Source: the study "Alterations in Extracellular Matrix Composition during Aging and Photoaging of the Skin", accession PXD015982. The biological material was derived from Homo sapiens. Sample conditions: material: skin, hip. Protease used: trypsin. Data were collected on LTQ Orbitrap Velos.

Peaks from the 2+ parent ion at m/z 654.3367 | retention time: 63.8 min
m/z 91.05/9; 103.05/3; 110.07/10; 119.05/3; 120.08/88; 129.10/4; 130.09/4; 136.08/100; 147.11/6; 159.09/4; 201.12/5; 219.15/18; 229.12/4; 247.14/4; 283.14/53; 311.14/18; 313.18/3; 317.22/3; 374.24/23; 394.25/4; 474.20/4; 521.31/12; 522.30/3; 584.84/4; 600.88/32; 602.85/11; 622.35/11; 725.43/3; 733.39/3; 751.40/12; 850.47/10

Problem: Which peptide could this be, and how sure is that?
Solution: YFFVETFGGLK, very high, 99%

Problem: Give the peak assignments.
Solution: y1 = 147.11 | y3 = 317.22 | y4 = 374.24 | y5 = 521.31 | y6 = 622.35 | y7 = 751.40 | y8 = 850.47 | b2 = 311.14 | y1-18 = 129.10 | y1-17 = 130.09 | a2 = 283.14 | internal VE-28 = 201.12 | internal FV-28 = 219.15 | internal VE = 229.12 | internal FV = 247.14 | F immonium = 120.08 | Y immonium = 136.08

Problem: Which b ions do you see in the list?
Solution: b2.

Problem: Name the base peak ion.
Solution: mz=136.08; ion=Y immonium; description=the immonium ion of tyrosine

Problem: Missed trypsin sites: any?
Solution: Zero.